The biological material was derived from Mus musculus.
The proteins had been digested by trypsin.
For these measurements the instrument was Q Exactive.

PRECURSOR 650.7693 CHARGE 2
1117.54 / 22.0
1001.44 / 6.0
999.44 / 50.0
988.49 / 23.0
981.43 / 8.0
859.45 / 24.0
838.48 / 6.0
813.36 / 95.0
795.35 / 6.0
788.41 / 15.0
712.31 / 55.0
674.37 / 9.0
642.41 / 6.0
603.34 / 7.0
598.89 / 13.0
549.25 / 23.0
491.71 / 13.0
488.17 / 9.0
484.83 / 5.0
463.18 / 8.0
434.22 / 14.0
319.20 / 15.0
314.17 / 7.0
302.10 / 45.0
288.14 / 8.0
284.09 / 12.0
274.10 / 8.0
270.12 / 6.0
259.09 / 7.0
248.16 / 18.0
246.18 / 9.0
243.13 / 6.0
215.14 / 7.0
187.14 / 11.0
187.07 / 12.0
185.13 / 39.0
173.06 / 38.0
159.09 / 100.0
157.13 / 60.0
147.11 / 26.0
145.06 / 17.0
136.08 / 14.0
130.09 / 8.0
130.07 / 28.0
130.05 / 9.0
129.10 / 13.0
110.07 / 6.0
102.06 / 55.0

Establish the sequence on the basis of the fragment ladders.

The precursor, m/z 650.7693 with charge state 2+, has neutral mass 1299.524 Da.

y ladder, starting at 19.018 for water plus a proton, read from the C-terminus:
y1 147.11: +128.09 = K
y2 248.16: +101.05 = T
y3 319.20: +71.04 = A
y4 434.22: +115.02 = D
y5 549.25: +115.03 = D
y6 712.31: +163.06 = Y
y7 813.36: +101.05 = T
y8 999.44: +186.08 = W
MH+ minus the last y ion: 301.09 = a mass that would fit D + W

b-ion series, N-terminus onward, starting at 1.007 (a proton):
b2 173.06: +172.05 = a mass that would fit D + G
b3 302.10: +129.04 = E
b4 488.17: +186.07 = W

Together the steps give {172.05}EWTYDDATK, with each open stretch written as its mass.

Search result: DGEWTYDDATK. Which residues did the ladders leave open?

DG weighs 172.048, for the gap of 172.05.
Total: 1299.526 Da calculated, 1299.524 Da from the precursor.

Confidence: near certain
Ions assigned: 159.09 immonium W | 813.36 y7 | 102.06 immonium E | 712.31 y6 | 999.44 y8 | 302.10 b3 | 173.06 b2 | 147.11 y1 | 549.25 y5 | 248.16 y2 | 145.06 a2 | 319.20 y3 | 136.08 immonium Y | 434.22 y4 | 129.10 y1-H2O | 491.71 y8-NH3 2+ | 187.07 internal-GE | 284.09 b3-H2O | 488.17 b4 | 130.09 y1-NH3 | 274.10 a3 | 288.14 internal-WT | 981.43 y8-H2O | 270.12 internal-WT-H2O | 795.35 y7-H2O